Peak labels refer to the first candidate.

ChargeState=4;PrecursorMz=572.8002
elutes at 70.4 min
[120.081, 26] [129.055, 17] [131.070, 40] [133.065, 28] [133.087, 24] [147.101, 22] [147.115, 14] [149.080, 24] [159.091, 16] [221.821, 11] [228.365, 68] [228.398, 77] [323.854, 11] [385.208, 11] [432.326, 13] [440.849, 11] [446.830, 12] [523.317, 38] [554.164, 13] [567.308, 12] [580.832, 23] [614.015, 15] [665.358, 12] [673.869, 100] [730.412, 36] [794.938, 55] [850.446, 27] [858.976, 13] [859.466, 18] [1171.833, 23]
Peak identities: 523.317 = y8(2+) | 580.832 = y9(2+) | 673.869 = y10(2+) | 730.412 = y11(2+) | 794.938 = y12(2+) | 858.976 = y13(2+) | 665.358 = y10-NH3(2+) | 850.446 = y13-NH3(2+) | 159.091 = imm W
Suggested sequence: NEQSLQEIWDYVKRPNLR
ID confidence: probable
Calculated mass: 2287.1709 Da | Intensity explained: 39% | Bond coverage: 6 of 17 | Species: Homo sapiens

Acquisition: Species in the dataset: Homo sapiens and Mus musculus. Recorded for this sample: material: differentiated dopaminergic neurons. Protease used: trypsin. Acquisition details: instrument Orbitrap Exploris 480, fragmentation HCD.